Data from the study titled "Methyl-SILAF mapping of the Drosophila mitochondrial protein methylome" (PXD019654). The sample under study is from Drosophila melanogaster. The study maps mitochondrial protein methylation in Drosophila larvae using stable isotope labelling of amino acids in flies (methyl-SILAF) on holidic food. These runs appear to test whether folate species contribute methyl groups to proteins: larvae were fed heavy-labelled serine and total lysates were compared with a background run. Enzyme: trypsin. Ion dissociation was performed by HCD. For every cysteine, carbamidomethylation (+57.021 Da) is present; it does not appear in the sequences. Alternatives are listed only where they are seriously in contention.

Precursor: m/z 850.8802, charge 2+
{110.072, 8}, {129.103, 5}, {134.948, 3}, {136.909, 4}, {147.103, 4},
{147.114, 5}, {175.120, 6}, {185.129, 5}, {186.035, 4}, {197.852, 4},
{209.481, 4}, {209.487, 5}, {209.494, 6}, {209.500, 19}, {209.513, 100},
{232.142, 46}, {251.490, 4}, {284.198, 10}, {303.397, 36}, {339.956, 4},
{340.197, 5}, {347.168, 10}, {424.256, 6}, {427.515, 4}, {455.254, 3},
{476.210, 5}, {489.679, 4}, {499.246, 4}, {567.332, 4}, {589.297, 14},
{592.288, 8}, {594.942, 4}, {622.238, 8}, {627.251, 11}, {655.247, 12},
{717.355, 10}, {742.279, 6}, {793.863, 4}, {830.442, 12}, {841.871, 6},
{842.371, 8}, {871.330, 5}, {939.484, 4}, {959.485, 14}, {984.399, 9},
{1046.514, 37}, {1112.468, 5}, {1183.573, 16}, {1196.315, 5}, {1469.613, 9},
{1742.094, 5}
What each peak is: 175.12 -> y1 | 232.14 -> y2 | 347.17 -> y3 | 476.21 -> y4 | 589.30 -> y5 | 717.36 -> y6 | 830.44 -> y7 | 959.49 -> y8 | 1046.51 -> y9 | 1183.57 -> y10 | 592.29 -> y10 2+ | 655.25 -> b6 | 742.28 -> b7 | 871.33 -> b8 | 984.40 -> b9 | 1112.47 -> b10 | 1469.61 -> b13 | 627.25 -> a6 | 841.87 -> p-H2O 2+ | 842.37 -> p-NH3 2+ | 110.07 -> immonium H
Best candidate: DSNSNHSELQLEDGR
P(correct): 99%
Formula: C66H105N23O30 | Precursor mass error: +3.6 ppm | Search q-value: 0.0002 | Taxon: Drosophila melanogaster | Residues whose order the peaks leave open: D1-N5